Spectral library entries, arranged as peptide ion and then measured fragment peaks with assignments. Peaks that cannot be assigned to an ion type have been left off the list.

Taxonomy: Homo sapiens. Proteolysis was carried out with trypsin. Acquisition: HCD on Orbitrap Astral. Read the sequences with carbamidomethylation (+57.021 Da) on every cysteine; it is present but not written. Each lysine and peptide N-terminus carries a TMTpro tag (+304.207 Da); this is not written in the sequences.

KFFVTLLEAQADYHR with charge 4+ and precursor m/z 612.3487
110.071  10 = immonium H / 120.080  11 = immonium F / 175.119  31 = y1 / 243.133  7 = int(LE) / 295.150  5 = y2-NH3
312.174  9 = y2 / 369.259  8 = b1 2+ / 442.798  15 = b2 2+ / 475.241  29 = y3 / 516.327  25 = b3 2+
565.861  25 = b4 2+ / 607.382  31 = b5-H2O 2+ / 616.384  100 = b5 2+ / 661.302  25 = y5 / 663.927  14 = b6-H2O 2+
672.926  16 = b6 2+ / 771.348  6 = y6-H2O / 789.363  21 = y6 / 793.989  9 = b8 2+ / 860.407  22 = y7
989.448  15 = y8
Est. probability: 99%